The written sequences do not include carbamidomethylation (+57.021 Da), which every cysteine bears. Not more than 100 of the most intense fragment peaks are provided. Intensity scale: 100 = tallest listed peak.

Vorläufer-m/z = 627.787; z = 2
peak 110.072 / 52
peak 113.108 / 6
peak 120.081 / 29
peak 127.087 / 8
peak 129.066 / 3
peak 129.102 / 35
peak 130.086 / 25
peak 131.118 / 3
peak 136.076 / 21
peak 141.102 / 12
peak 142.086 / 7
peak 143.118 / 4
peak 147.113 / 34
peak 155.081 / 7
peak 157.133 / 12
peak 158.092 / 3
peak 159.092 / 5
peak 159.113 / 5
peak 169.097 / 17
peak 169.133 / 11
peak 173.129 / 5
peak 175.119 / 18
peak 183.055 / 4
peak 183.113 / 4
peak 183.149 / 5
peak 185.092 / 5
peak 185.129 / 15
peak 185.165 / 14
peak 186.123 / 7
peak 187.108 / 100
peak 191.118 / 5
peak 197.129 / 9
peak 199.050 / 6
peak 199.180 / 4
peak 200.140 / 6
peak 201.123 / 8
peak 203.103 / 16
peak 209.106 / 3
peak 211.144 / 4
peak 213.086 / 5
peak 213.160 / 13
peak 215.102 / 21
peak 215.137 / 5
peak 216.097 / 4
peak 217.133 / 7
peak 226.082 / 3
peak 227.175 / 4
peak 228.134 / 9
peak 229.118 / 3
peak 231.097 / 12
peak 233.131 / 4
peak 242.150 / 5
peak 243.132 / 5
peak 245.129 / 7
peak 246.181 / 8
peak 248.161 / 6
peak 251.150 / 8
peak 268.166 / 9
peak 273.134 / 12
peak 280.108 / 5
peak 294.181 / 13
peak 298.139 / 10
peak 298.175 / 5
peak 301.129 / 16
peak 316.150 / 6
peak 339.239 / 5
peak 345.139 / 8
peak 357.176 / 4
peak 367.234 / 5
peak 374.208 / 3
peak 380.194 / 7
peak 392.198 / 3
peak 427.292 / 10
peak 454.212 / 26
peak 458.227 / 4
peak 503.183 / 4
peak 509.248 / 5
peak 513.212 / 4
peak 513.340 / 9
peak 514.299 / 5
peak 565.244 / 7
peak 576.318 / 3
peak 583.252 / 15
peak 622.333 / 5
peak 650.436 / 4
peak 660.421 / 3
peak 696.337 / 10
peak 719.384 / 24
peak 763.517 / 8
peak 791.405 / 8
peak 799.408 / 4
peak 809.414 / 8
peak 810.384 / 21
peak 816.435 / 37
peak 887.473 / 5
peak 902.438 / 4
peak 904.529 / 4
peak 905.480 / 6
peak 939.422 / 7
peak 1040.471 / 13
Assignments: y1 +K 147.11, y2 +F 294.18, y3 +C 454.21, y4 +E 583.25, y5 +L 696.34, y6 +N 810.38, y7 +E 939.42, y8 +T 1040.47, b2 +DV 215.10, b3 +T 316.15, y1-H2O 129.10, y1-NH3 130.09, y4-H2O 565.24, b3-H2O 298.14, a2 187.11, TEN internal 345.14, ENL internal 357.18, TENL internal 458.23, imm F 120.08
Leading candidate: DVTENLECFK
Confidence in the match: 99%
Modifications: only the fixed ones; Calculated monoisotopic mass: 1253.5598 Da; Intensity explained: 37%; Measured neutral mass: 1253.559 Da

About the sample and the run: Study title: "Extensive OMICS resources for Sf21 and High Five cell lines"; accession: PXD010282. Species listed for the study: Spodoptera frugiperda and Trichoplusia ni. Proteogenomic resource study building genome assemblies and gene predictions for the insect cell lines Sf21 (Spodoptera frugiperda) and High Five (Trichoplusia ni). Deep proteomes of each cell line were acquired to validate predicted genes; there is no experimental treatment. Sample details: strain: Sf21; material: cells; extract: tryptic peptides, high pH reversed-phase prefractionated; method: MaxQuant Andromeda peak list, HCD FTMS. The enzyme used for digestion was trypsin. The software merged each recognised isotope cluster into one peak at charge 1.